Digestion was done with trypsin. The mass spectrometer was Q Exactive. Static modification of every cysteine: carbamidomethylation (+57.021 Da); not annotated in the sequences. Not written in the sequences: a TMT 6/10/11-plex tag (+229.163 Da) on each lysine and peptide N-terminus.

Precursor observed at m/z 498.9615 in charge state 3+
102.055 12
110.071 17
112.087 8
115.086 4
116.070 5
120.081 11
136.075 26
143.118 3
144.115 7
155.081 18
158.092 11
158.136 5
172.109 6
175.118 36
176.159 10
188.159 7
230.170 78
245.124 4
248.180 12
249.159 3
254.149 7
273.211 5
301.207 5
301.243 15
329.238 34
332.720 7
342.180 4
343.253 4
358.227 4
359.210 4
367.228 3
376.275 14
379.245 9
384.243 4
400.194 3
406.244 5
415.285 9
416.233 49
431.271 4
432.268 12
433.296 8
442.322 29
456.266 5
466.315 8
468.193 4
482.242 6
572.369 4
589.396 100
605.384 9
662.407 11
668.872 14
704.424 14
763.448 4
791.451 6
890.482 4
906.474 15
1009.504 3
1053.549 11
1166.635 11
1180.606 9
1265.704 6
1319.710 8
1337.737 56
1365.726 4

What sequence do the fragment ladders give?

For precursor m/z 498.9615 and charge 3+: neutral mass 1493.863 Da.

y series read C-terminus first; origin at water plus a proton (19.018):
y1 175.118: +156.100 = R
y3 589.396: +414.278 = a gap consistent with G + K(+229.16)
y4 704.424: +115.028 = D
y6 890.482: +186.058 = a gap consistent with A + D, or E + G
y7 1053.549: +163.067 = Y
y8 1166.635: +113.086 = L/I
Intact peptide (MH+) less the final y ion: 328.23 = V with the terminal +229.16

b-ion ladder, read starting at the N-terminus, from a single proton (1.007):
b1 329.238: +328.231 = V with the terminal +229.16
b2 442.322: +113.084 = L/I
b3 605.384: +163.062 = Y
b4 662.407: +57.023 = G
b5 791.451: +129.044 = E
b6 906.474: +115.023 = D
Subtract the last b ion from the whole peptide (MH+, less water): 570.39 = a stretch that the mass alone does not identify

From these steps alone: VLYGED{414.278}R. L is written for L/I.

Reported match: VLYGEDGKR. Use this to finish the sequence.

414.278: GK(+229.16), 414.279 by calculation
Its calculated mass is 1493.861 Da, and the precursor gives 1493.863.

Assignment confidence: 99%
Annotated peaks: 175.12 (y1), 589.40 (y3), 704.42 (y4), 890.48 (y6), 1053.55 (y7), 1166.64 (y8), 329.24 (b1), 442.32 (b2), 605.38 (b3), 662.41 (b4), 791.45 (b5), 906.47 (b6), 158.09 (y1-NH3), 572.37 (y3-NH3), 301.24 (a1), 763.45 (a5), 415.29 (internal GK), 102.06 (immonium E), 112.09 (immonium R-NH3), 136.08 (immonium Y), 230.17 (cleaved tag)